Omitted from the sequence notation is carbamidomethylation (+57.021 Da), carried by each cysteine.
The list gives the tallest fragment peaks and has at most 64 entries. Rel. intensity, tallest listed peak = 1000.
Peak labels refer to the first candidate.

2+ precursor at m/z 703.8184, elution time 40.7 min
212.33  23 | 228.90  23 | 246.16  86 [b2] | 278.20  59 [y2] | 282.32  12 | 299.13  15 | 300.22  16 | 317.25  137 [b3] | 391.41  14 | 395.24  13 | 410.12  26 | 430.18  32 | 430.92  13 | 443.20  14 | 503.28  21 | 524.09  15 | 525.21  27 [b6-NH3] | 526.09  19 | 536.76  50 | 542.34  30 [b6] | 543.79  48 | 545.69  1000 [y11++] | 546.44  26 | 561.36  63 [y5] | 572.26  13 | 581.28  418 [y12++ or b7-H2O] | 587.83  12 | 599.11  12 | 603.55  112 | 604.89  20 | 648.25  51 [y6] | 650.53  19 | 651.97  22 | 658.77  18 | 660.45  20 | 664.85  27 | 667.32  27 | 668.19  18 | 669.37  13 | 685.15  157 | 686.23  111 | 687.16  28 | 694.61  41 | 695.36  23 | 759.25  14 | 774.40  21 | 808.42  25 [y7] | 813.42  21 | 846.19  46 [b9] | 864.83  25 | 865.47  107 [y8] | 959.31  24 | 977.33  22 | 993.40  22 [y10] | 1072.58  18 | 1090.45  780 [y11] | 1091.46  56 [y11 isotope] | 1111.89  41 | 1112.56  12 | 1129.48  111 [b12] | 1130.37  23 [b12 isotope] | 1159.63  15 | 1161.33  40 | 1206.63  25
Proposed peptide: NMAPGAGCSPGEPR[Label:13C(6)] (0.99)
Elemental formula: C49[13C]6H89N19O20S2
Theoretical neutral mass: 1405.6174 Da
Precursor error: +3.4 ppm
Explained intensity: 69%
Bond coverage: 8 of 13
From protein: 182 kDa tankyrase-1-binding protein (Tnks1bp1, P58871)
Protein positions: 1282-1295
Species: Mus musculus
Order not shown by the fragments: N1-M2, G5-A6, P10-E12, P13-R14

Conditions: This sample is of Mus musculus origin. Conditions of this sample: strain: TtT/GF; material: cultured cells; silac mix: vehicle (light) and SB431542 TGFβ receptor I inhibitor (heavy); fraction: fraction 9. Digestion protease: trypsin. Acquisition was done on LTQ Orbitrap. Low-resolution MS/MS; allow 0.5 m/z on fragment masses.